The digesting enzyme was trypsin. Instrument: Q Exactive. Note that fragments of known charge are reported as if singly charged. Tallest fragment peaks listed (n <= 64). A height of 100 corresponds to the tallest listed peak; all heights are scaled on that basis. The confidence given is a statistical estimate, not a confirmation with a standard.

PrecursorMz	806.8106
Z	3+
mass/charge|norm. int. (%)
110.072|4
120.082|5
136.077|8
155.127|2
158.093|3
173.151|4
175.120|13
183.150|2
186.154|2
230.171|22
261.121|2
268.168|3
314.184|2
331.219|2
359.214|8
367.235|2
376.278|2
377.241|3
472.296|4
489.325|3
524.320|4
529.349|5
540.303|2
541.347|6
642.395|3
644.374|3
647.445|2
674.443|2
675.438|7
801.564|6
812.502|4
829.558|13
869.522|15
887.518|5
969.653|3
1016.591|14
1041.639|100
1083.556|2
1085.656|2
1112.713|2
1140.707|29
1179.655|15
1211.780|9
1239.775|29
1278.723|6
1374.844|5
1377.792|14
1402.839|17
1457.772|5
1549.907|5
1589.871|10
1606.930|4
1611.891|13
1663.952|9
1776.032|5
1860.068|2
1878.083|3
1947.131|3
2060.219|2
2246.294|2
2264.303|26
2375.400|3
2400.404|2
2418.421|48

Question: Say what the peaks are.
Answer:
175.120  y1 +R
541.347  y5
642.395  y6 +T
812.502  y8 +GL
869.522  y9 +G
1016.591  y10 +F
1179.655  y11 +Y
1278.723  y12 +V
1377.792  y13 +V
1589.871  y15 +PD
1947.131  y16 +K(tmt)
2060.219  y17 +L
359.214  b1 +(tmt)-E
472.296  b2 +L
829.558  b3 +K(tmt)
1041.639  b5 +PD
1140.707  b6 +V
1239.775  b7 +V
1402.839  b8 +Y
1549.907  b9 +F
1606.930  b10 +G
1663.952  b11 +G
1878.083  b13 +LT
158.093  y1-NH3
314.184  y3-NH3
524.320  y5-NH3
1860.068  b13-H2O
331.219  a1
801.564  a3
1112.713  a6
1211.780  a7
1374.844  a8
2418.421  prec
268.168  int(PLG)
367.235  int(PLGV)
120.082  immonium F
136.077  immonium Y
230.171  tag ion

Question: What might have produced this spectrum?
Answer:
1. (tmt)-ELK(tmt)PDVVYFGGLTPLGVR, 0.99

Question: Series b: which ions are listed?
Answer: b1, b2, b3, b5, b6, b7, b8, b9, b10, b11 and b13.

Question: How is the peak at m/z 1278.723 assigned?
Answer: You are looking at y12 at m/z 1278.723, which corresponds to the last 12 residues (VYFGGLTPLGVR), charge 1+.